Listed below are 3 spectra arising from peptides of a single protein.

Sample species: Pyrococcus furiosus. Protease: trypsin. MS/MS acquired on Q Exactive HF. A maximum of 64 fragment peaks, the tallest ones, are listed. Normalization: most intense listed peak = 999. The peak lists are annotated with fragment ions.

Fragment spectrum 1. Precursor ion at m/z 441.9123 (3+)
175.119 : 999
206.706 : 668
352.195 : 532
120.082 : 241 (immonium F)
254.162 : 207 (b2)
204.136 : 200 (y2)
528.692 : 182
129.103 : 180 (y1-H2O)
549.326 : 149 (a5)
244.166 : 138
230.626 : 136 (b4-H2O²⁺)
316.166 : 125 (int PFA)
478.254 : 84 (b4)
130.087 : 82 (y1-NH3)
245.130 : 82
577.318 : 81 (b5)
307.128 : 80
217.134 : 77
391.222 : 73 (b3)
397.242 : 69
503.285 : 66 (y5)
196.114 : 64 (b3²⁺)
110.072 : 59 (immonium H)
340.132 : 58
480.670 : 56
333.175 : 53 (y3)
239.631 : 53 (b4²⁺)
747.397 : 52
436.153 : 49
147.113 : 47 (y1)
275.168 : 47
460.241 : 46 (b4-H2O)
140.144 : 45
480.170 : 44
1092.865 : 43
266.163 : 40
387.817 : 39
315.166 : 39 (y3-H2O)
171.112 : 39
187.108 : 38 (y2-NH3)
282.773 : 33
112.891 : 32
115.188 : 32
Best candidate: RPHSVPFAVEGK
ID confidence: near certain, 99%

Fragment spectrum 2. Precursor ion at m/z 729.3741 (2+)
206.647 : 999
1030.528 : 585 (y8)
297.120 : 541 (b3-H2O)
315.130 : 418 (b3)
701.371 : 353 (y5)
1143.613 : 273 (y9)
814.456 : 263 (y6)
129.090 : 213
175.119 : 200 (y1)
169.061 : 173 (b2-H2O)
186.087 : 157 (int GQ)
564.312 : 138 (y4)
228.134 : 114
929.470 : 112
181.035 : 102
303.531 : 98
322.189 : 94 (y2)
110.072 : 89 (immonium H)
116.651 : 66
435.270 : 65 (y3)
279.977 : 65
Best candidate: EGQITDIHEIFR
ID confidence: near certain, 99%

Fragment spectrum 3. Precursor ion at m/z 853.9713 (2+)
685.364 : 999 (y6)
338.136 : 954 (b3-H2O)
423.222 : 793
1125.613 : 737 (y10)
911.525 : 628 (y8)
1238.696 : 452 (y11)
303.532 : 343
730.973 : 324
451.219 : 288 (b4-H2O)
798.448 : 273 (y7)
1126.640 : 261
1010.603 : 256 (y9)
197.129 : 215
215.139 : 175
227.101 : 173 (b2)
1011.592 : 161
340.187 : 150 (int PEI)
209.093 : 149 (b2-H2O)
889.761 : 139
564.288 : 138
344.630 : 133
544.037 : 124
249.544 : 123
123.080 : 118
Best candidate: EPEIIDVLLPEVNAR
ID confidence: near certain, 99%

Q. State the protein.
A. Small ribosomal subunit protein uS5 (rps5, Q8U017).

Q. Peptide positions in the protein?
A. EGQITDIHEIFR (28-39), EPEIIDVLLPEVNAR (46-60), RPHSVPFAVEGK (137-148).

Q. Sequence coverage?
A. They account for 39 of the protein's 236 residues (17%).